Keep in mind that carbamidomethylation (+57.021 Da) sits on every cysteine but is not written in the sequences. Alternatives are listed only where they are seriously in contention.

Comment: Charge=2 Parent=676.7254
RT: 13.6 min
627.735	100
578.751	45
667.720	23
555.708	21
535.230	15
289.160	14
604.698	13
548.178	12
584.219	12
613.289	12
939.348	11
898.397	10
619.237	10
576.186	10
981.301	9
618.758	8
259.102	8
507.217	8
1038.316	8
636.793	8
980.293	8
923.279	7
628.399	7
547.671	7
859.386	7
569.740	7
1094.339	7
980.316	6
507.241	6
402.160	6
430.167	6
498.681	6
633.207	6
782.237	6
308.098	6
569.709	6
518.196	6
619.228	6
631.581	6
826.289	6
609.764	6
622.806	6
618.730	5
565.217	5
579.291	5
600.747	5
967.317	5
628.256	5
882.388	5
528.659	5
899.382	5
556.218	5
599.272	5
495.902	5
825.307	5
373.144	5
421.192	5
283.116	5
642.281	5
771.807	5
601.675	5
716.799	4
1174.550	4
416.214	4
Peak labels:
- 289.160: y3 +GGR
- 923.279: y8
- 980.293: y9 +G
- 1094.339: y11 +GG
- 547.671: y11^2+
- 576.186: y12^2+ +G
- 604.698: y13^2+ +G
- 633.207: y14^2+ +G
- 259.102: b4
- 373.144: b6 +GG
- 430.167: b7 +G
- 825.307: y8-H3PO4
- 939.348: y10-H3PO4
- 498.681: y11-H3PO4^2+
- 555.708: y13-H3PO4^2+
- 584.219: y14-H3PO4^2+
- 627.735: p-H3PO4^2+
- 667.720: p-H2O^2+
- 981.301: y9 iso1
Ranking: {"SGGGGGGGGS(+79.97)S(+79.97)WGGR": "99%"}
Backbone bonds with an ion: 7 of 14
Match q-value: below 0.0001
From protein: Heterogeneous nuclear ribonucleoprotein A0 (HNRNPA0, Q13151)
Residues: 270-284
Organism: Homo sapiens
Measured neutral mass: 1351.436 Da
Order not shown by the fragments: G8-W12, G13-R15

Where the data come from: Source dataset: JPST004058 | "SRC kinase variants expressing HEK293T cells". In terms of species, the sample is from Homo sapiens. Conditions of this sample: strain: HEK293T; material: cell lysate; extract: TiO2 phosphopeptide enrichment. Protease: trypsin.